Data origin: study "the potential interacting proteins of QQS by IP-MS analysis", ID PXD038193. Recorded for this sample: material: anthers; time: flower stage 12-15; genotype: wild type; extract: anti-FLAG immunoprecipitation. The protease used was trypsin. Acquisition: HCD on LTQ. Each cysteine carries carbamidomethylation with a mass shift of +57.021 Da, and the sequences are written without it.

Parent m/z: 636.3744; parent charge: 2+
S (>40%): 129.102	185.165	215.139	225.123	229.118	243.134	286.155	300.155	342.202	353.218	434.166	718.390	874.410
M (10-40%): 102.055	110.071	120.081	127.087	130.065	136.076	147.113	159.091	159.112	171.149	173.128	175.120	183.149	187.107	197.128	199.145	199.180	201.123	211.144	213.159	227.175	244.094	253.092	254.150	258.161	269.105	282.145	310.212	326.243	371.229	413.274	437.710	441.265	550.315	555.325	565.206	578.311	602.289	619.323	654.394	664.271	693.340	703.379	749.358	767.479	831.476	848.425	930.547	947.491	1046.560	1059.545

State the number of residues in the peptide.
It has 11 residues.

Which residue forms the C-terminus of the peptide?
Arginine, symbol R.

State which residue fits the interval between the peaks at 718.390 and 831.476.
Gap: 113.086 | Match: leucine or isoleucine (L/I) | Residue mass: 113.084

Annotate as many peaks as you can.
b2 229.12
b3 342.20
y6 718.39
y7 831.48
a2 201.12
y5 619.32
y7-64 767.48
y6-64 654.39
y1 175.12
immonium E 102.06
y5-64 555.33
y8 930.55

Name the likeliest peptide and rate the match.
VELVIVSPM(ox)LR, probability 99%

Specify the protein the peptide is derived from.
Phosphoglycerate mutase-like protein (PGM, Q8GY96), residues 72 to 82; it is shared, with other genes numbering 1.

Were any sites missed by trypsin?
Zero.